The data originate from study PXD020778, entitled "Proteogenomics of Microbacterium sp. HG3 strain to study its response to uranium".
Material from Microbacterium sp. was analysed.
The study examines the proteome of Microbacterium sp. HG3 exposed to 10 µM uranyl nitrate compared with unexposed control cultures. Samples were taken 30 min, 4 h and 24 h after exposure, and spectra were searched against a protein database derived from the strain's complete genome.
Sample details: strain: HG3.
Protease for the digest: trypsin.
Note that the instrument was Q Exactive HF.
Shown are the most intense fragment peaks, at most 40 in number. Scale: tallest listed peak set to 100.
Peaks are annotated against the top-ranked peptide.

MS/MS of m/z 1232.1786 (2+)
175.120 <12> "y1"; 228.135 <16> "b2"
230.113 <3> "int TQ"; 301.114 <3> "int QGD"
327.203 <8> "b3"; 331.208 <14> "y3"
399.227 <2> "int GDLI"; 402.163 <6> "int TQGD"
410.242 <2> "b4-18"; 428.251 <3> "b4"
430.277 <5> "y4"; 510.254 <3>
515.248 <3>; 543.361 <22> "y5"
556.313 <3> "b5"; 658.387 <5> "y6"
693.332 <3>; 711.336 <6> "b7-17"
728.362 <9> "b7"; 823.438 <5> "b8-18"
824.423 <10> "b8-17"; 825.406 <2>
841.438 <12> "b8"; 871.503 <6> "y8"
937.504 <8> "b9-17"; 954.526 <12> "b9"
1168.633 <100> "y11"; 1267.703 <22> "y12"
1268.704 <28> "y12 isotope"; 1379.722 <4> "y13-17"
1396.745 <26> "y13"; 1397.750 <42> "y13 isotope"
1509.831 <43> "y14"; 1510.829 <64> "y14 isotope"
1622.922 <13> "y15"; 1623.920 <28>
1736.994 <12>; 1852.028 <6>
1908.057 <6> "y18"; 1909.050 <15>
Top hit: LNVTQGDLIIEVPAENVDLVGVR [almost certain]
Mods: none; Formula: C108H183N29O36; Calculated mass: 2462.3381 Da; Intensity explained: 88%; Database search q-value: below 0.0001; Observed mass: 2462.343 Da; Order taken from the database: L1-N2, G6-D7, P13-E15, N16-V17, G21-V22